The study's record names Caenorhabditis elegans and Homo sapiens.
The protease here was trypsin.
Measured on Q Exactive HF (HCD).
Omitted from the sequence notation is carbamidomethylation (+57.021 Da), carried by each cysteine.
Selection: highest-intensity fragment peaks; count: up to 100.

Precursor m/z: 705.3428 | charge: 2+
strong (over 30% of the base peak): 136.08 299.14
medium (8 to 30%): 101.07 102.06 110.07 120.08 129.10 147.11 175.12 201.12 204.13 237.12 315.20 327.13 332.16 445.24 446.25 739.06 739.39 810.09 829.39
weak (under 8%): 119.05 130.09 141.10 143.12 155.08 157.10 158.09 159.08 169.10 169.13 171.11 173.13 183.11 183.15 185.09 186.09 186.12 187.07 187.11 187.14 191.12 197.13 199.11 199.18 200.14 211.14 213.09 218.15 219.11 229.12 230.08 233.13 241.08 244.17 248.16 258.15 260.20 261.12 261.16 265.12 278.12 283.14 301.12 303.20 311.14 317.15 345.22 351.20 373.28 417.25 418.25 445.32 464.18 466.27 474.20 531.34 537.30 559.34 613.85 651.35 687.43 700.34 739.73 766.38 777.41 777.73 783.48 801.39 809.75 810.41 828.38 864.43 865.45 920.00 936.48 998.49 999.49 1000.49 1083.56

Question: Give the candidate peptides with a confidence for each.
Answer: YYFAVDNAYVGK (0.99)

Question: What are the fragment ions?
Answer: {"120.08": "imm(F)", "129.10": "y1-H2O", "130.09": "y1-NH3", "136.08": "imm(Y)", "147.11": "y1", "186.12": "y2-H2O", "187.11": "y2-NH3", "204.13": "y2", "299.14": "a2", "301.12": "internal DNA", "303.20": "y3", "327.13": "b2", "464.18": "internal DNAY", "466.27": "y4", "474.20": "b3", "537.30": "y5", "651.35": "y6", "766.38": "y7", "865.45": "y8", "936.48": "y9", "1083.56": "y10"}

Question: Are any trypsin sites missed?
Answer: None were missed.

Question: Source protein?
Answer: Protein YIF1 (yif-1, Q2PJ77, Caenorhabditis elegans), residues 129 to 140.